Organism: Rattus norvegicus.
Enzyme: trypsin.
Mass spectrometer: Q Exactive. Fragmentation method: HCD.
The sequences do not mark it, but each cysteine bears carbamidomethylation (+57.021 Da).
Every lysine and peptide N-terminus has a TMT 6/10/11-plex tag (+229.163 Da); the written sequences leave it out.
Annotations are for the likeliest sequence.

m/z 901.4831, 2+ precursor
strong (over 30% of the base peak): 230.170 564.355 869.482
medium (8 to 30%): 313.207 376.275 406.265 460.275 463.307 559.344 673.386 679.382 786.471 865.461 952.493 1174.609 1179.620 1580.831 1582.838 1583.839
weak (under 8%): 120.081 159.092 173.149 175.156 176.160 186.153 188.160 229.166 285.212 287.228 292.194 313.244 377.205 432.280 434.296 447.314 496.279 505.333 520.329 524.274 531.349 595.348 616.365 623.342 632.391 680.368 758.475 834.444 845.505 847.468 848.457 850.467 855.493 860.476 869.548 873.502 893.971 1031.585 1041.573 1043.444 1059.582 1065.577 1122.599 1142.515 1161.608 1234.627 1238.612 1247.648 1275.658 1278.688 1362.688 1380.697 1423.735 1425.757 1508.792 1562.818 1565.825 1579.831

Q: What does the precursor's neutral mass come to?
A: Subtract 1.00728 from the m/z and multiply the result by 2: 1800.952 Da.

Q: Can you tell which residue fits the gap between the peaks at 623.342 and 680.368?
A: A difference of 57.026 is observed; it matches glycine (G), residue mass 57.021.

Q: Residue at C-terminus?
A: Lysine, K.

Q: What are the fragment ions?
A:
  376.275 y1 +K
  463.307 y2 +S
  564.355 y3 +T
  679.382 y4 +D
  865.461 y5 +W
  952.493 y6 +S
  1065.577 y7 +L
  1122.599 y8 +G
  1179.620 y9 +G
  1278.688 y10 +V
  1425.757 y11 +F
  377.205 b1 +M[+15.9949]
  524.274 b2 +F
  623.342 b3 +V
  680.368 b4 +G
  850.467 b6 +GL
  1238.612 b9 +SWD
  1161.608 y9-18
  460.275 b2-64
  559.344 b3-64
  616.365 b4-64
  673.386 b5-64
  786.471 b6-64
  873.502 b7-64
  1059.582 b8-64
  1174.609 b9-64
  1275.658 b10-64
  1362.688 b11-64
  496.279 a2
  595.348 a3
  869.482 precursor-64^2
  120.081 F immonium
  159.092 W immonium
  230.170 tag ion

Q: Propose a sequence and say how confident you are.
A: M[+15.9949]FVGGLSWDTSK 0.99